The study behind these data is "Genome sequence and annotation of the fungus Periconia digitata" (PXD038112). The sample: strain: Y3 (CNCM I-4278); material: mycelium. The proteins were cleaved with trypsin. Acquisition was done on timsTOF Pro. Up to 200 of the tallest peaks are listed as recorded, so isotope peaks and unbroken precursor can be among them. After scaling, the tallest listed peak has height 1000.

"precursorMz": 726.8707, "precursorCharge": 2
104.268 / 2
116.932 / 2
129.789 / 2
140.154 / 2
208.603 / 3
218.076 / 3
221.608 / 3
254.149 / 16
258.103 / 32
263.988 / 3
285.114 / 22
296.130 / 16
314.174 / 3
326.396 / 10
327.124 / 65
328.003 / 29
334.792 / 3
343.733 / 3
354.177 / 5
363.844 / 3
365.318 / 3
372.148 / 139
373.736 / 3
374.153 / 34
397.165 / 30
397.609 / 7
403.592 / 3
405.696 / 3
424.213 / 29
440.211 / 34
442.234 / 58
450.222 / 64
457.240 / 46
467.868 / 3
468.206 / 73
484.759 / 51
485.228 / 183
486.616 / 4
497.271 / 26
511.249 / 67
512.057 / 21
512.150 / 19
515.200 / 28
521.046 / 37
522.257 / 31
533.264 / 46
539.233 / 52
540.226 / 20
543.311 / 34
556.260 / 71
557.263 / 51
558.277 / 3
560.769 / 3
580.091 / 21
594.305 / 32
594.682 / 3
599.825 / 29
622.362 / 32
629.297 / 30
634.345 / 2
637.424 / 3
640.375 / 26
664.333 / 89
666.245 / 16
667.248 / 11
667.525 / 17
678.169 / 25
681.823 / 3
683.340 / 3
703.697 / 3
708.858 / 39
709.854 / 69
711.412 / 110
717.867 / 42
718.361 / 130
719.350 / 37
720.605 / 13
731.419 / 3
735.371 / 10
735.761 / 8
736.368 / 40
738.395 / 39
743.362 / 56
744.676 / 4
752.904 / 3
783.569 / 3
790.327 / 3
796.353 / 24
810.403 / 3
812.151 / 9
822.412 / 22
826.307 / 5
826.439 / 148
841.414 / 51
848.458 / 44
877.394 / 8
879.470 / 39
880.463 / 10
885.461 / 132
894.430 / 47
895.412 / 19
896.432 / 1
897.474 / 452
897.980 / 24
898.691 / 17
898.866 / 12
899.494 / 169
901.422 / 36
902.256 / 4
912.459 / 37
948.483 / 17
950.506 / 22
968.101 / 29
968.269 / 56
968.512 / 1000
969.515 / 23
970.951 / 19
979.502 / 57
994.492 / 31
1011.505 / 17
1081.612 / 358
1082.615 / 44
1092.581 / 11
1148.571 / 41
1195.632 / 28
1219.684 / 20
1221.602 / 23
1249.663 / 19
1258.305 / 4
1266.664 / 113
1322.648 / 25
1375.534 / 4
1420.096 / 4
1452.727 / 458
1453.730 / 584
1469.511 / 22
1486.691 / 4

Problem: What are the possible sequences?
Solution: DAANIAADAVVHASK (prob. 99%)

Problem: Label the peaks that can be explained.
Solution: 258.103 [b3]; 372.148 [b4]; 442.234 [y4]; 457.240 [a5]; 468.206 [b5-NH3]; 484.759 [y10++]; 485.228 [b5]; 539.233 [b6-NH3]; 556.260 [b6]; 557.263 [b6 isotope]; 622.362 [y6-H2O]; 640.375 [y6]; 711.412 [y7]; 717.867 [parent-H2O++]; 718.361 [parent-NH3++]; 796.353 [b9-NH3]; 826.439 [y8]; 879.470 [y9-H2O]; 894.430 [b10-H2O]; 895.412 [b10-NH3]; 897.474 [y9]; 950.506 [y10-H2O]; 968.512 [y10]; 969.515 [y10 isotope]; 994.492 [b11-NH3]; 1011.505 [b11]; 1081.612 [y11]; 1082.615 [y11 isotope]; 1148.571 [b12]; 1195.632 [y12]; 1249.663 [y13-NH3]; 1266.664 [y13]; 1452.727 [parent]; 1453.730 [parent isotope]

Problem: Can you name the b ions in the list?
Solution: b3, b4, b5, b6, b11 and b12.

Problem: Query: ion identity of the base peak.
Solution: The peak at m/z 968.512 belongs to y10, i.e. the last 10 residues (AADAVVHASK), charge 1+.